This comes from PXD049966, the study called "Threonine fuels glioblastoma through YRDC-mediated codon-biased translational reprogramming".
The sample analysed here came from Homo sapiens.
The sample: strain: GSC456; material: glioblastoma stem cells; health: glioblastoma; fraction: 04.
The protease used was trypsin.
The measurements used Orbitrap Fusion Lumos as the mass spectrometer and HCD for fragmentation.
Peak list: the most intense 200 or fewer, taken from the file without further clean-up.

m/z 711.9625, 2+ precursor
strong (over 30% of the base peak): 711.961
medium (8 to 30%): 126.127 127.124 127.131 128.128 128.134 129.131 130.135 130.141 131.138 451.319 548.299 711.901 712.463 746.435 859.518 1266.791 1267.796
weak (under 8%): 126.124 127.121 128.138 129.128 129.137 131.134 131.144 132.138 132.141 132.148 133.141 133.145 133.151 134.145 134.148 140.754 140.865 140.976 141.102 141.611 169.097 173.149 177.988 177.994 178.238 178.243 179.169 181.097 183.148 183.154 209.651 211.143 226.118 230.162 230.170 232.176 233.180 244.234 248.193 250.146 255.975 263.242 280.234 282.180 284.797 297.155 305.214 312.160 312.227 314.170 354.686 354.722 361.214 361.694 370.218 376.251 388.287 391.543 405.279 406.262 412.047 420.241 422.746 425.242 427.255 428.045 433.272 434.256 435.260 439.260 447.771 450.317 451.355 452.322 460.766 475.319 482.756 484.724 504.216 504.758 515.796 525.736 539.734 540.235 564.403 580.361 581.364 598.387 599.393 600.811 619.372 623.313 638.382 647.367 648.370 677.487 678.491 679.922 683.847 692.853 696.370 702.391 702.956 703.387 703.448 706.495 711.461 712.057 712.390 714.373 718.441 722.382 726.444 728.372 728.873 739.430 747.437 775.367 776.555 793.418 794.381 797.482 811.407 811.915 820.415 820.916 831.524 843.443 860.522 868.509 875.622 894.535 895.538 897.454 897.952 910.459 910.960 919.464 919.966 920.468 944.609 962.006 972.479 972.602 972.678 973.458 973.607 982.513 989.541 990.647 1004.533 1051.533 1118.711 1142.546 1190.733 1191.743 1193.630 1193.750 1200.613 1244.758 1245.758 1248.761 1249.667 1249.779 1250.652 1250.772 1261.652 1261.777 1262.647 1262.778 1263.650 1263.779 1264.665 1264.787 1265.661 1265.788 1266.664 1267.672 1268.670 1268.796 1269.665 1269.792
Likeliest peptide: (tmtpro)-QDVVLIK(tmtpro)
Posterior probability: 99%
Molecular formula: C53[13C]14H117N11[15N]4O17
Backbone bonds with an ion: 6 of 6
Observed mass: 1421.910 Da
Order taken from the database: none
Annotated peaks:
m/z 711.961: precursor++
m/z 451.319: y1
m/z 712.463: precursor++ isotope
m/z 859.518: b5
m/z 746.435: b4
m/z 548.299: b2
m/z 127.131: reporter
m/z 128.128: reporter
m/z 127.124: reporter
m/z 131.138: reporter
m/z 130.141: reporter
m/z 130.135: reporter
m/z 129.131: reporter
m/z 128.134: reporter
m/z 126.127: reporter
m/z 677.487: y3
m/z 129.137: reporter
m/z 647.367: b3
m/z 972.602: b6
m/z 132.141: reporter
m/z 133.145: reporter
m/z 131.144: reporter
m/z 134.148: reporter
m/z 564.403: y2
m/z 132.148: reporter
m/z 875.622: y5
m/z 133.151: reporter
m/z 776.555: y4
m/z 433.272: b1
m/z 305.214: tag ion
m/z 990.647: y6
m/z 702.956: precursor-H2O++
m/z 703.448: precursor-NH3++
m/z 619.372: a3
m/z 747.437: b4 isotope
m/z 860.522: b5 isotope
m/z 973.607: b6 isotope
m/z 452.322: y1 isotope
m/z 718.441: a4
m/z 831.524: a5
m/z 405.279: a1
m/z 648.370: b3 isotope
m/z 944.609: a6
m/z 131.134: reporter
m/z 132.138: reporter
m/z 678.491: y3 isotope
m/z 134.145: reporter
m/z 127.121: reporter
m/z 427.255: DVVL internal
m/z 126.124: reporter
m/z 312.227: VVL internal
m/z 129.128: reporter
m/z 128.138: reporter
m/z 133.141: reporter
m/z 314.170: DVV internal
Probably co-isolated: (tmtpro)-EASRPPEEPSAPSPTLPAQFK(tmtpro) [z=4] - y2 598.387, y3 726.444, y4 797.482, y5 894.535, b8 1200.613